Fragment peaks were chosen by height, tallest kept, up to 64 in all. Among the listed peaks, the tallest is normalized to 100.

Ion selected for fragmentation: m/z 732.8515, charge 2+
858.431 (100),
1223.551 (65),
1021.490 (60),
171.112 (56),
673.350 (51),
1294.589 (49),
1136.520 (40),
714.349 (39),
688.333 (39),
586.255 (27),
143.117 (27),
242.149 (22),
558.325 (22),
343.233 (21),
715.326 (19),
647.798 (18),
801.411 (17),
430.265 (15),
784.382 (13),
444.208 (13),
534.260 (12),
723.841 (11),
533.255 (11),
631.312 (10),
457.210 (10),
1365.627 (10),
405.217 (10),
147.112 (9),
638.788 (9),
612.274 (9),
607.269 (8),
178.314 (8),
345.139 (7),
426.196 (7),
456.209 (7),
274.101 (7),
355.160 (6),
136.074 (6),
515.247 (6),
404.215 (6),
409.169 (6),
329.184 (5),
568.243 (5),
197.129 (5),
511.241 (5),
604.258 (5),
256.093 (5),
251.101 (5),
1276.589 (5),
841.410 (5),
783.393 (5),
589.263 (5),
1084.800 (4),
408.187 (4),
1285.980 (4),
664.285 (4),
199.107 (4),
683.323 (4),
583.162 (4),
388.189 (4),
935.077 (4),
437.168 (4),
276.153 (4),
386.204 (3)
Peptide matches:
* VAASDYGQN(deam)GASPVK (0.99)
Chemical formula: C62H97N17O24; Intensity explained: 72%; Observed mass: 1463.688 Da; Residues the ladder does not order: G10-A11, P13-V14
Annotation:
136.074: Y immonium
143.117: a2
147.112: y1
171.112: b2
197.129: PV internal
242.149: b3
256.093: ASD-H2O internal
274.101: ASD internal
329.184: b4
343.233: y3
345.139: AASD internal
426.196: b5-H2O
430.265: y4
437.168: ASDY internal
444.208: b5
558.325: y6
589.263: b6-H2O
607.269: b6
612.274: y12^2
638.788: y13-H2O^2
647.798: y13^2
664.285: b7
673.350: y7
683.323: y14^2
723.841: parent-H2O^2
783.393: y8-H2O
784.382: y8-NH3
801.411: y8
841.410: y9-NH3
858.431: y9
1021.490: y10
1136.520: y11
1223.551: y12
1276.589: y13-H2O
1294.589: y13
1365.627: y14

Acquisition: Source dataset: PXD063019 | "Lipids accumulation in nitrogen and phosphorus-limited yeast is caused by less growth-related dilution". Species listed for the study: Yarrowia lipolytica and Rhodotorula toruloides. Sample conditions: strain: IFO0880; material: cells; method: label-free data-dependent acquisition, Orbitrap Fusion Lumos. Proteins were cut into peptides with trypsin. Spectra were acquired by HCD fragmentation.